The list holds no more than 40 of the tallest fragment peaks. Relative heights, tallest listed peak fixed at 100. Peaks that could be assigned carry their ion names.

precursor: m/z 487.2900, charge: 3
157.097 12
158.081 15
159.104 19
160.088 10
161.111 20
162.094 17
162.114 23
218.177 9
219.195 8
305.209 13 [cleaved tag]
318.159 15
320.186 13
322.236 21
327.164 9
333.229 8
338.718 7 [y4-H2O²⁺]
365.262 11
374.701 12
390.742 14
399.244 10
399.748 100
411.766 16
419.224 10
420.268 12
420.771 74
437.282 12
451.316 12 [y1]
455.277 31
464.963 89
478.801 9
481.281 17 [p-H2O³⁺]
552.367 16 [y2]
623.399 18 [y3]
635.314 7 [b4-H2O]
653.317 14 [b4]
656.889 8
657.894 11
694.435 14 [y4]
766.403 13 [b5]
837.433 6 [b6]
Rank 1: (itraq8)-GM(ox)GSIAATK(itraq8), probable
Molecular formula: C48[13C]14H110N16[15N]2O19S
Theoretical neutral mass: 1458.8326 Da
Precursor mass error: +10.7 ppm
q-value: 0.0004
Protein's organism: Phaeodactylum tricornutum
Measured neutral mass: 1458.848 Da
Order not shown by the fragments: G1-S4

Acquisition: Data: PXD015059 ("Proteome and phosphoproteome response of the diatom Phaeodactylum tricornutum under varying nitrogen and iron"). Sample: Phaeodactylum tricornutum. The sample: material: cells. Protein digestion was performed with trypsin. For these measurements the instrument was LTQ Orbitrap Velos.